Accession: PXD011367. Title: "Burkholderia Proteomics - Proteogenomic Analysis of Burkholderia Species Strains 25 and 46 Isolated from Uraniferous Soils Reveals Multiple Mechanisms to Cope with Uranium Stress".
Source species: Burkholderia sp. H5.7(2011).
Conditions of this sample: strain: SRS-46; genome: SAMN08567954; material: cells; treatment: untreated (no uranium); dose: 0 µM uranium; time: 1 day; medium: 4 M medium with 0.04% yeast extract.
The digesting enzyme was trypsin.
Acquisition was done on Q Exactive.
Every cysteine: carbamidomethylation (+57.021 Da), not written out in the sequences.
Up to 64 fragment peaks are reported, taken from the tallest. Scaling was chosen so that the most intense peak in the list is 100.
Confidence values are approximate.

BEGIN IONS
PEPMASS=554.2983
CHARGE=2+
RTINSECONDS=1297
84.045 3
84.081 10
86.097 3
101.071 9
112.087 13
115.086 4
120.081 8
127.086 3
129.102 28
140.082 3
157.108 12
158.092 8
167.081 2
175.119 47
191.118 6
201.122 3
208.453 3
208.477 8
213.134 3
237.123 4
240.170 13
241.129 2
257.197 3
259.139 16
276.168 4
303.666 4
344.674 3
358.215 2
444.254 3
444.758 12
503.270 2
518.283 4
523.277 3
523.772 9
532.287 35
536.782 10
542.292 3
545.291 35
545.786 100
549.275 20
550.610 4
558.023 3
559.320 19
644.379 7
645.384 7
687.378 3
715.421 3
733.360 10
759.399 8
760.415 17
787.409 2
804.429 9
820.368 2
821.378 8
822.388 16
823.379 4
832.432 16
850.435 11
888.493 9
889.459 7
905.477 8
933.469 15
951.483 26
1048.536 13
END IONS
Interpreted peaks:
175.12 y1+ +R
276.17 y2+ +T
559.32 y5+ +PSV
687.38 y6+ +Q
850.44 y7+ +Y
951.48 y8+ +T
549.28 b4+
733.36 b6+ +PS
832.43 b7+ +V
933.47 b8+ +T
157.11 y1-H2O+
158.09 y1-NH3+
259.14 y2-NH3+
358.22 y3-NH3+
444.25 y4-H2O+
542.29 y5-NH3+
241.13 b2-NH3+
804.43 a7+
905.48 a8+
545.29 parent-H2O++
545.79 parent-NH3++
201.12 internal-VT
84.05 immonium Q-NH3
101.07 immonium Q
112.09 immonium R-NH3
Candidates:
* RTYQPSVTR	99%
Molecular formula: C47H78N16O15
Mass error: -1.1 ppm
Share of listed intensity explained: 57%
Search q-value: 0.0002
Measured neutral mass: 1106.582 Da